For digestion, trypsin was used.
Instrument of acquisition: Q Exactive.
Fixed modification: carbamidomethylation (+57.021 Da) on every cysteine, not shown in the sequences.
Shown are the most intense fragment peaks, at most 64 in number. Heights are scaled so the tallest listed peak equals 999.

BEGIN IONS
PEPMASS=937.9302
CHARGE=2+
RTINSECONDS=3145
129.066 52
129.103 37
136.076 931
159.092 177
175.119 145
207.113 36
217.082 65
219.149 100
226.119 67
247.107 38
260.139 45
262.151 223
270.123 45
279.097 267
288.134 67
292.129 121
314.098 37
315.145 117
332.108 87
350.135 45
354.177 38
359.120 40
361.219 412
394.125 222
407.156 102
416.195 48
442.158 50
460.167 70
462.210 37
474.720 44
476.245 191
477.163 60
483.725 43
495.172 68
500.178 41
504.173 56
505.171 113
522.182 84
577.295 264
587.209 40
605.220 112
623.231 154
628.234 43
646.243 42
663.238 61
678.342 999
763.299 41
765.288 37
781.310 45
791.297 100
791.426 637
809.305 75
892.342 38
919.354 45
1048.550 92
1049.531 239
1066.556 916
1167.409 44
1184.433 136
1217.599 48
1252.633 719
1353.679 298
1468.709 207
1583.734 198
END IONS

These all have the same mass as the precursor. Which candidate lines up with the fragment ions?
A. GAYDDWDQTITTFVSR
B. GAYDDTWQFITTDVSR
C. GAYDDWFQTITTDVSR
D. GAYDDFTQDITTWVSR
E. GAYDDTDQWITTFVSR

B, that is, GAYDDTWQFITTDVSR. The b and y ions that match come to 10 for A, 18 for B, 14 for C, 10 for D and 12 for E.

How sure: 99%
Explained peaks: 678.342 y6 | 136.076 Y immonium | 1066.556 y9 | 1252.633 y10 | 791.426 y7 | 361.219 y3 | 1353.679 y11 | 279.097 internal YD | 577.295 y5 | 1049.531 y9-NH3 | 262.151 y2 | 394.125 internal YDD | 1468.709 y12 | 1583.734 y13 | 476.245 y4 | 159.092 W immonium | 623.231 b6 | 175.119 y1 | 292.129 b3 | 315.145 internal WQ | 605.220 b6-H2O | 407.156 b4 | 791.297 b7-H2O | 1048.550 y9-H2O | 332.108 internal DDT | 522.182 b5 | 809.305 b7 | 495.172 internal YDDT | 288.134 internal TW | 217.082 internal DT | 504.173 b5-H2O | 129.066 b2 | 416.195 internal TWQ | 781.310 a7 | 270.123 internal TW-H2O | 919.354 b8-H2O | 260.139 internal TW-CO | 350.135 internal AYD | 462.210 internal WQF | 314.098 internal DDT-H2O